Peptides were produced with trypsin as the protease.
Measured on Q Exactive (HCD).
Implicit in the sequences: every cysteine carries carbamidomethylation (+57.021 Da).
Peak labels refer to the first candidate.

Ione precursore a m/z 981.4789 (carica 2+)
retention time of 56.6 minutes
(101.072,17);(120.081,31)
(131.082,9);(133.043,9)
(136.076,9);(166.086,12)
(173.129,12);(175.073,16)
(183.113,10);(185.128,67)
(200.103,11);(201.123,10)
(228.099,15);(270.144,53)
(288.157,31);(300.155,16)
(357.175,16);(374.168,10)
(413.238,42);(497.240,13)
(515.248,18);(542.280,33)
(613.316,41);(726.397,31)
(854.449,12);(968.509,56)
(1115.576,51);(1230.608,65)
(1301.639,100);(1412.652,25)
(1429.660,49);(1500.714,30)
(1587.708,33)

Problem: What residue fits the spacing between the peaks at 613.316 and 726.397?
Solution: With a residue mass of 113.084, leucine or isoleucine (L/I) matches the gap of 113.081.

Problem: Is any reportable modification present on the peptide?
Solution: Yes, the peptide bears a heavy SILAC label on R18.

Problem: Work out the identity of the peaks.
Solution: y1 +R[+10.0083] = 185.13; y2 +D = 300.16; y3 +L = 413.24; y4 +E = 542.28; y5 +A = 613.32; y6 +L = 726.40; y7 +Q = 854.45; y8 +N = 968.51; y9 +F = 1115.58; y10 +D = 1230.61; y11 +A = 1301.64; y13 +AQ = 1500.71; b2 +SS = 175.07; b3 +L = 288.16; y12-NH3 = 1412.65; b3-H2O = 270.14; b4-H2O = 357.18; b6-H2O = 515.25; int. SL-CO = 173.13; int. SL-H2O = 183.11; int. AQ = 200.10; int. SL = 201.12; int. SSAQ = 374.17; imm Q = 101.07; imm F = 120.08

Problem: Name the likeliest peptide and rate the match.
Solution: SSLSSAQADFNQLAELDR[+10.0083]
Assignment confidence: very high, 99%
Could also be: nothing close

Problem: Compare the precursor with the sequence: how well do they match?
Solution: Expected m/z 981.4756; deviation +3.4 ppm.

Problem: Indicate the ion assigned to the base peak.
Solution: The peak at m/z 1301.639 is assigned to y11, which represents the last 11 residues (ADFNQLAELDR), charge 1+.